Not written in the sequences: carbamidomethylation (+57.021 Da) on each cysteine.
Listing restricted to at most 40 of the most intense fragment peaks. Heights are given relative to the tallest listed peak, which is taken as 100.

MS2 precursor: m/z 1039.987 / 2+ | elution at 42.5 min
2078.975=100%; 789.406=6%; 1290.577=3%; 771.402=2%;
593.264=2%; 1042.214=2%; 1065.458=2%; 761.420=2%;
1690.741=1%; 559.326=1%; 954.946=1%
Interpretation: IGAFGLTEPGAGTDAQGCQTK
Probability: 90%
Theoretical neutral mass: 2077.9739 Da; Explained intensity: 98%; Cleavages seen: 6 of 20; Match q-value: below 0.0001; Precursor neutral mass: 2077.959 Da
Fragment annotation: 559.326 [b6] | 593.264 [y5] | 761.420 [a8] | 771.402 [b8-H2O] | 789.406 [b8] | 954.946 [y19++] | 1065.458 [y10] | 1290.577 [y13] | 1690.741 [y17] | 2078.975 [prec]

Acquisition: The proteins underwent trypsin digestion.